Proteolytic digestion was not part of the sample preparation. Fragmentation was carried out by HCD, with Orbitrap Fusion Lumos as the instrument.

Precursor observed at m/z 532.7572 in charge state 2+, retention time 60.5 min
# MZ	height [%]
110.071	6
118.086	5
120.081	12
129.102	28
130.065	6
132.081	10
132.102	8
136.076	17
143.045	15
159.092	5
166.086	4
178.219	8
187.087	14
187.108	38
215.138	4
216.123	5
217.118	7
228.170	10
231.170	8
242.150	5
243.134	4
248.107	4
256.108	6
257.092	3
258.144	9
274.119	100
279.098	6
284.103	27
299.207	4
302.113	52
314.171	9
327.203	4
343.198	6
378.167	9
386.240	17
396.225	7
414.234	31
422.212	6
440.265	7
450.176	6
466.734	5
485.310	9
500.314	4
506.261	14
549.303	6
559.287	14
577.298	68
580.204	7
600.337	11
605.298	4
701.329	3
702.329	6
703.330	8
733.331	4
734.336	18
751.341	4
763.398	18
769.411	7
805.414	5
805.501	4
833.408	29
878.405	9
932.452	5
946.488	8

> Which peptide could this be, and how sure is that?
DWYDVKAPA 99%

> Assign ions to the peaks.
136.076 immonium Y, 159.092 immonium W, 187.108 y2, 228.170 internal VK, 258.144 y3, 274.119 a2, 279.098 internal YD, 284.103 b2-H2O, 299.207 internal VKA, 302.113 b2, 343.198 internal DVK, 378.167 internal YDV, 386.240 y4, 414.234 internal DVKA, 466.734 y8-NH3++, 485.310 y5, 506.261 internal YDVK, 580.204 b4, 600.337 y6, 763.398 y7, 878.405 b7, 932.452 y8-NH3

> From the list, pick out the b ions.
b2, b4 and b7.